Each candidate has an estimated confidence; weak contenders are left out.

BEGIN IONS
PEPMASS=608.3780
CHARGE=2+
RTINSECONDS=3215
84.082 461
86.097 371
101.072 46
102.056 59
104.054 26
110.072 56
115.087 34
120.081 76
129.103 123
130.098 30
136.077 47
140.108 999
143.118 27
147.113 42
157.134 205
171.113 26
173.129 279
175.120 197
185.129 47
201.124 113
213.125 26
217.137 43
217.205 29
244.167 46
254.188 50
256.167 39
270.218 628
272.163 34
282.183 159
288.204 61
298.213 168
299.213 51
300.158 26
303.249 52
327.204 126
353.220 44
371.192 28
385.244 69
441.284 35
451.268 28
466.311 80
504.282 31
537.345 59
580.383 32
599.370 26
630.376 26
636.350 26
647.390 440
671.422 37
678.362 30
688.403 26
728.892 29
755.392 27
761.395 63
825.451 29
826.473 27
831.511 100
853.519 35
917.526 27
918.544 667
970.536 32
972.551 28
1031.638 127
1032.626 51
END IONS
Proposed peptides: {"K[Propionyl]LSK[Propionyl]PVYLR": "90%"}
Molecular formula: C58H98N14O14 | Precursor error: +2.3 ppm | Explained intensity: 54% | Bonds covered: 7 of 8 | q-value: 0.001 | Protein match: LYR motif-containing protein 1 (LYRM1, O43325) | Protein positions: 108-116 | Observed mass: 1214.741 Da
Fragment matches: 175.120 y1; 288.204 y2; 451.268 y3; 647.390 y5; 831.511 y6; 918.544 y7; 1031.638 y8; 298.213 b2; 385.244 b3; 157.134 a1; 270.218 a2; 599.370 parent-H2O++; 173.129 int LS-CO; 201.124 int LS; 244.167 int SK[Propionyl]-CO; 254.188 int K[Propionyl]P-CO; 272.163 int SK[Propionyl]; 282.183 int K[Propionyl]P; 86.097 immonium L/I; 136.077 immonium Y

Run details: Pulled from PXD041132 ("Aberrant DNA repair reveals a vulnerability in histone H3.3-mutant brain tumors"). The sample was prepared from Homo sapiens. Conditions of this sample: strain: U2OS; material: cells (histone gel bands from total extract). Protease used: trypsin. The instrument in this experiment was Q Exactive HF; ions were fragmented by HCD.